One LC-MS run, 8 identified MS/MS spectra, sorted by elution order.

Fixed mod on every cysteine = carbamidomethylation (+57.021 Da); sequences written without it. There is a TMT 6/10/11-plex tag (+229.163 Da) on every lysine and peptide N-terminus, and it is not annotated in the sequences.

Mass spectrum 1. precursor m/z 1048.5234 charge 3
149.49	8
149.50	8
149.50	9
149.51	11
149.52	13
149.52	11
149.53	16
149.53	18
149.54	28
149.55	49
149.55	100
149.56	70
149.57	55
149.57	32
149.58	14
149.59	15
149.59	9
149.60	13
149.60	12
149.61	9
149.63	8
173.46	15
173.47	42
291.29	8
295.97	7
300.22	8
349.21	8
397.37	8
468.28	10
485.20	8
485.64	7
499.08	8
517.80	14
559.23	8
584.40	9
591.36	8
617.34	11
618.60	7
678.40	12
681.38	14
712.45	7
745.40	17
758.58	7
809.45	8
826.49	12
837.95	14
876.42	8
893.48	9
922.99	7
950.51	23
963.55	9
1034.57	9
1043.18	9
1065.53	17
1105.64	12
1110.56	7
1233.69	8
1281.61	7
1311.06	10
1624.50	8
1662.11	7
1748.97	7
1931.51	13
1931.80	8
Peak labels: y4 = 591.36, y5 = 678.40, y7 = 893.48, y8 = 950.51, y9 = 1065.53, y11 = 1281.61, b3 = 584.40, b4 = 712.45, b5 = 826.49, b6 = 963.55, b7²⁺ = 517.80, b8 = 1105.64, b9 = 1233.69, b9²⁺ = 617.34, b10²⁺ = 681.38, b11²⁺ = 745.40, b13²⁺ = 837.95, b15-H2O²⁺ = 922.99
Plausible peptides:
1. ILQQNHAAQQQGQSTSEN(+0.98)GSQSSGAK, probability 90%
Modified residues: deamidation on N18
Chemical formula: C122[13C]8H213N39[15N]2O49
Order taken from the database: I1-Q3, G12-Q13, S14-T15, S16-E17, S20-Q21, S23-K26

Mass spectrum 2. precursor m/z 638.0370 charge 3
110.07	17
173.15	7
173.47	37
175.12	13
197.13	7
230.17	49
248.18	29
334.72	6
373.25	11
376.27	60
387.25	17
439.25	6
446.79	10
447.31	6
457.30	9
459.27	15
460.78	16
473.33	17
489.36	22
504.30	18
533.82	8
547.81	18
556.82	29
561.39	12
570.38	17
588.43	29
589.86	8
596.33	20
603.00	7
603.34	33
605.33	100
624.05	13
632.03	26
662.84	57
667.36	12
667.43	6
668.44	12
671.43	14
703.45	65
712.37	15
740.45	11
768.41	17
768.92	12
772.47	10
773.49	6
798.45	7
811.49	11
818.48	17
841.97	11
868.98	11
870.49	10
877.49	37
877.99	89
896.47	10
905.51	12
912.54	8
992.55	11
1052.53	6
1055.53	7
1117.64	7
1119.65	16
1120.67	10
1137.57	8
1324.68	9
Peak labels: y1 = 376.27, y2 = 489.36, y3 = 588.43, y4 = 703.45, y5 = 818.48, y6 = 905.51, y7 = 992.55, b3 = 773.49, b3²⁺ = 387.25, b4²⁺ = 460.78, b5²⁺ = 504.30, b6²⁺ = 547.81, b7²⁺ = 605.33, b8 = 1324.68, b8²⁺ = 662.84, b9²⁺ = 712.37, b10²⁺ = 768.92, b7-H2O²⁺ = 596.33, precursor-H2O³⁺ = 632.03, whole tag = 230.17
Plausible peptides:
1. KGEFSSN(+0.98)DVIK, probability 99%
Modified residues: deamidation on N7
Chemical formula: C77[13C]12H145N16[15N]3O26
Order taken from the database: K1-E3

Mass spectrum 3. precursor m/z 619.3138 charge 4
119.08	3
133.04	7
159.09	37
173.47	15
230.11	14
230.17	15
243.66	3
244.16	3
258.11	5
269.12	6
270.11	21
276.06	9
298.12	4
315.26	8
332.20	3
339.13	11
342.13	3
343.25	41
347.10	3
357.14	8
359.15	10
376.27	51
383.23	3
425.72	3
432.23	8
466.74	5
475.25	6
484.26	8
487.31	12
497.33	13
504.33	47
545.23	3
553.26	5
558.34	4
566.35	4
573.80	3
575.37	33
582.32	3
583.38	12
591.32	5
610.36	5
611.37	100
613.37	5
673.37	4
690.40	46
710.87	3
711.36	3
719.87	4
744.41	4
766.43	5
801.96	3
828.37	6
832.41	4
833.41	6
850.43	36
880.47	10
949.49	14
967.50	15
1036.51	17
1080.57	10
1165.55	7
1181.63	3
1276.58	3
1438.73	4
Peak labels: y1 = 376.27, y2 = 504.33, y3 = 575.37, y4 = 690.40, y5 = 850.43, y5²⁺ = 425.72, y6 = 1036.51, y7 = 1165.55, b1 = 343.25, b3 = 497.33, b4 = 611.37, b7 = 880.47, b8 = 967.50, b10 = 1181.63, b12 = 1438.73, y2-NH3 = 487.31, y2-NH3²⁺ = 244.16, y3-NH3 = 558.34, y4-NH3 = 673.37, y5-H2O = 832.41, y5-NH3 = 833.41, y8-NH3 = 1276.58, b8-H2O = 949.49, a1 = 315.26, a4 = 583.38, internal-TQ = 230.11, internal-QE = 258.11, internal-PGN = 269.12, internal-PGN(+0.98) = 270.11, internal-CD = 276.06, internal-CDA = 347.10, internal-PGN(+0.98)S = 357.14, internal-TQE = 359.15, internal-TQEW = 545.23, C(cam) immonium = 133.04, W immonium = 159.09, whole tag = 230.17
Plausible peptides:
1. IPGNPGN(+0.98)SITQEWCDAQK, probability 95%
Modified residues: deamidation on N7
Chemical formula: C101[13C]8H170N26[15N]2O35S
Order taken from the database: P2-G3, P5-N7, I9-T10

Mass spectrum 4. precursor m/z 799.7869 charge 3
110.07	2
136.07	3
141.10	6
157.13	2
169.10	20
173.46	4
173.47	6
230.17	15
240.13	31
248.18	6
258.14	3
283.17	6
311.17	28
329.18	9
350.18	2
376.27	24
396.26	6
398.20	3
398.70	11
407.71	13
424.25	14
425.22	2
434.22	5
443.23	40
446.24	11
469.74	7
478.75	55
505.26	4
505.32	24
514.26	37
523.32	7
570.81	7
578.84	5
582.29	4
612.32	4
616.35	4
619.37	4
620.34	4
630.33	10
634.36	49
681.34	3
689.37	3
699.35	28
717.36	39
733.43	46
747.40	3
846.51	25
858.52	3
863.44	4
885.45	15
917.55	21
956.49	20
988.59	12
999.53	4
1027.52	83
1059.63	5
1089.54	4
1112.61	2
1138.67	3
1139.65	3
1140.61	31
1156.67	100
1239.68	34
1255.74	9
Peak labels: y1 = 376.27, y2 = 505.32, y3 = 634.36, y4 = 733.43, y5 = 846.51, y6 = 917.55, y7 = 988.59, y8 = 1059.63, y9 = 1156.67, y9²⁺ = 578.84, y10 = 1255.74, b2 = 446.24, b4 = 630.33, b5 = 717.36, b7 = 885.45, b8 = 956.49, b9 = 1027.52, b10 = 1140.61, b11 = 1239.68, y3-H2O = 616.35, y9-H2O = 1138.67, y9-NH3 = 1139.65, y10-H2O²⁺ = 619.37, b4-H2O = 612.32, b5-H2O = 699.35, a5 = 689.37, a9 = 999.53, a10 = 1112.61, internal-PA-CO = 141.10, internal-PA = 169.10, internal-PAA = 240.13, internal-PAAA = 311.17, internal-PAAAI = 424.25, internal-PAAAIV = 523.32, whole tag = 230.17
Plausible peptides:
1. SEPSSPAAAIVPAAALVEEK selected as M+2, probability 99%
Modified residues: only the fixed ones
Chemical formula: C101[13C]8H181N23[15N]2O34
Order taken from the database: S1-E2, P3-S4, P6-A7

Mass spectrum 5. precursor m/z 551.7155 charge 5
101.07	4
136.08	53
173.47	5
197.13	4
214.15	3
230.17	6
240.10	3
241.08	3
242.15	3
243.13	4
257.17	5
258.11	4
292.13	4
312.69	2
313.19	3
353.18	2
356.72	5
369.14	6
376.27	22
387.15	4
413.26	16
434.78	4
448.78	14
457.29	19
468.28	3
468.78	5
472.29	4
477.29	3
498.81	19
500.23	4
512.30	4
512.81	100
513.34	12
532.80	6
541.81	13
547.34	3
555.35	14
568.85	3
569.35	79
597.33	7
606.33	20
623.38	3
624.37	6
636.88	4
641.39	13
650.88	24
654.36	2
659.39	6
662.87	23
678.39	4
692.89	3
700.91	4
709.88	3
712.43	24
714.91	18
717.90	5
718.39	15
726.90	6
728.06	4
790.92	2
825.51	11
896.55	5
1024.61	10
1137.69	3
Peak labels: y1 = 376.27, y2 = 513.34, y2²⁺ = 257.17, y3 = 641.39, y4 = 712.43, y4²⁺ = 356.72, y6²⁺ = 477.29, y7²⁺ = 541.81, y8²⁺ = 606.33, y9²⁺ = 662.87, y10²⁺ = 726.90, b5 = 825.51, b5²⁺ = 413.26, b6 = 896.55, b6²⁺ = 448.78, b7 = 1024.61, b7²⁺ = 512.81, b8 = 1137.69, b8²⁺ = 569.35, b9²⁺ = 650.88, b10²⁺ = 714.91, y3-H2O = 623.38, y3-NH3 = 624.37, y3-NH3²⁺ = 312.69, y6-NH3²⁺ = 468.78, y7-H2O²⁺ = 532.80, y8-H2O²⁺ = 597.33, y9-NH3²⁺ = 654.36, y10-H2O²⁺ = 717.90, y10-NH3²⁺ = 718.39, internal-LQ-CO = 214.15, internal-EQ-H2O = 240.10, internal-LQ = 242.15, internal-LE = 243.13, internal-EQ = 258.11, internal-YQ = 292.13, internal-LQA = 313.19, internal-EEQ-H2O = 369.14, internal-EEQ = 387.15, internal-QLEE = 500.23, Q immonium = 101.07, Y immonium = 136.08, whole tag = 230.17
Plausible peptides:
1. RPTLQAQLYQLEEQLAQHK selected as M+2, probability 99%
Modified residues: only the fixed ones
Chemical formula: C117[13C]8H204N32[15N]2O35
Order taken from the database: R1-Q5, Q14-L15

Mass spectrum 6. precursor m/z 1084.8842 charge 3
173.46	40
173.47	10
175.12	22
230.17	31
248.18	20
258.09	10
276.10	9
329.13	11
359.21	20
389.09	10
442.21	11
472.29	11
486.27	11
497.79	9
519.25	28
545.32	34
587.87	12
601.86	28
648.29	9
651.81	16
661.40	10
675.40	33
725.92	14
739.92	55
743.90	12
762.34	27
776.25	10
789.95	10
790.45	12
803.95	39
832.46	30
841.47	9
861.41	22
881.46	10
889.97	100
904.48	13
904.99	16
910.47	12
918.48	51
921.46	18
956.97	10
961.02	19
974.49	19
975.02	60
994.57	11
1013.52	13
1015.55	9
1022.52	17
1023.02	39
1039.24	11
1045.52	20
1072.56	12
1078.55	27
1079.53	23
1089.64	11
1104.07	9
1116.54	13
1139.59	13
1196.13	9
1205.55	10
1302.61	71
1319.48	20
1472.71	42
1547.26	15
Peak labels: y1 = 175.12, y5 = 519.25, y6 = 648.29, y7 = 762.34, y8 = 861.41, y9 = 974.49, y10 = 1045.52, y11 = 1205.55, y12 = 1302.61, y12²⁺ = 651.81, y14 = 1472.71, b1 = 359.21, b2 = 472.29, b5 = 1089.64, b5²⁺ = 545.32, b6²⁺ = 601.86, b7²⁺ = 675.40, b8²⁺ = 739.92, b9²⁺ = 803.95, b10²⁺ = 832.46, b11²⁺ = 889.97, b12²⁺ = 918.48, b13²⁺ = 975.02, b11-NH3²⁺ = 881.46, precursor-NH3³⁺ = 1078.55, internal-PC = 258.09, internal-PCA = 329.13, internal-LPCA = 442.21, whole tag = 230.17
Plausible peptides:
1. EIMKEIFEQGN(+0.98)GLPCALVNEGTGER selected as M+2, probability 90%
Modified residues: deamidation on N11
Chemical formula: C134[13C]8H230N34[15N]2O46S2
Order taken from the database: M3-E5, G21-E24

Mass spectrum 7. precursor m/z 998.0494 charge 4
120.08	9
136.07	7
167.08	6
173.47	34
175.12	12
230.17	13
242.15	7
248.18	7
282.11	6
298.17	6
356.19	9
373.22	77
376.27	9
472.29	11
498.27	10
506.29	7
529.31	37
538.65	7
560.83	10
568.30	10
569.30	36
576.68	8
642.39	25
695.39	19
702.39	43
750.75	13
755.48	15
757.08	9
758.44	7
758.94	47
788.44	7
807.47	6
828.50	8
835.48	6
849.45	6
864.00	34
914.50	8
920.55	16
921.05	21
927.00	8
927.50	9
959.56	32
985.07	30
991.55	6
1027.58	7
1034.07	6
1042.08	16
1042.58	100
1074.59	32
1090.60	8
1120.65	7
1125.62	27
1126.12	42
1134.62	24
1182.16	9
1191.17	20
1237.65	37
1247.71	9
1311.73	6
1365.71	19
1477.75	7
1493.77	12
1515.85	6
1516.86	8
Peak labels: y1 = 175.12, y3 = 373.22, y4 = 472.29, y5 = 529.31, y6 = 642.39, y7 = 755.48, y9 = 959.56, y10 = 1074.59, y11 = 1237.65, y12 = 1365.71, y13 = 1493.77, b2 = 498.27, b3 = 569.30, b6²⁺ = 560.83, b9²⁺ = 702.39, b10 = 1516.86, b10²⁺ = 758.94, b10³⁺ = 506.29, b11²⁺ = 807.47, b11³⁺ = 538.65, b12²⁺ = 864.00, b13²⁺ = 920.55, b14²⁺ = 985.07, b15²⁺ = 1042.58, b15³⁺ = 695.39, b17²⁺ = 1134.62, b18²⁺ = 1191.17, b19²⁺ = 1247.71, b20²⁺ = 1311.73, y3-NH3 = 356.19, b15-NH3²⁺ = 1034.07, b17-H2O²⁺ = 1125.62, b18-H2O²⁺ = 1182.16, internal-LQ = 242.15, internal-PSI = 298.17, internal-PILED = 568.30, internal-PPKPAD = 835.48, F immonium = 120.08, Y immonium = 136.07, whole tag = 230.17, b13²⁺ M+1 = 921.05, b17-H2O²⁺ M+1 = 1126.12
Plausible peptides:
1. MHAPPKPADIPILEDPSILQQYDGFLLGVPTR selected as M+2, probability 99%
Modified residues: only the fixed ones
Chemical formula: C178[13C]8H294N42[15N]2O50S
Order taken from the database: M1-H2, P4-K6, P7-D9, P16-S17, G24-F25, P30-T31

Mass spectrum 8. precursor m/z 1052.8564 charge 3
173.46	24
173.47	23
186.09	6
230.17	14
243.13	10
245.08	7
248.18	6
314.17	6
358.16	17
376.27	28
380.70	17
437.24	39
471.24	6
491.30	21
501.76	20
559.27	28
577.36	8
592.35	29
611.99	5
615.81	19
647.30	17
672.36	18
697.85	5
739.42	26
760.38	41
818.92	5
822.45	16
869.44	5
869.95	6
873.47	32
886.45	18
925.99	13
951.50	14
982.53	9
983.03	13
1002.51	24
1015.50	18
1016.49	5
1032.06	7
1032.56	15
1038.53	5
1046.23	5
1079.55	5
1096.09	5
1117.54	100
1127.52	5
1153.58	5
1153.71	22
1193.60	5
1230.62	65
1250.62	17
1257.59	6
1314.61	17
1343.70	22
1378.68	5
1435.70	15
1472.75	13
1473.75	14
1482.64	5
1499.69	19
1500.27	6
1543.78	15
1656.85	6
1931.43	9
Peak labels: y1 = 376.27, y2 = 491.30, y3 = 592.35, y4 = 739.42, y5 = 886.45, y6 = 1015.50, y8 = 1257.59, y9 = 1314.61, y11 = 1499.69, b3 = 647.30, b4 = 760.38, b5 = 873.47, b6 = 1002.51, b7 = 1117.54, b8 = 1230.62, b9 = 1343.70, b10 = 1472.75, b11 = 1543.78, b12 = 1656.85, y5-CH4SO = 822.45, y6-CH4SO = 951.50, y7-CH4SO = 1079.55, y8-CH4SO = 1193.60, y9-CH4SO = 1250.62, y10-CH4SO = 1378.68, y11-CH4SO = 1435.70, internal-GQ = 186.09, internal-LE = 243.13, internal-ED = 245.08, internal-IEA = 314.17, internal-LED = 358.16, internal-LLED = 471.24, whole tag = 230.17, b10 M+1 = 1473.75
Plausible peptides:
1. ECQLLEDLIEAIGQGNQEM(+15.99)FTDK selected as M+1, probability 99%
Modified residues: oxidation on M19
Chemical formula: C129[13C]8H221N31[15N]2O47S2
Order taken from the database: E1-Q3, G13-Q14, N16-Q17

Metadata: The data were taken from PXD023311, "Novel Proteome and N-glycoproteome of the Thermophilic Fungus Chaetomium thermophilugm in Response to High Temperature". Source species: Thermochaetoides thermophila. The sample: strain: CGMCC 3.17990; material: mycelium; medium: CCM medium; time: 3 days growth; temperature: 30, 50 and 55 °C mixed in one TMT set; fraction: 14. Cleavage enzyme: trypsin. Acquisition details: instrument Q Exactive Plus, fragmentation HCD.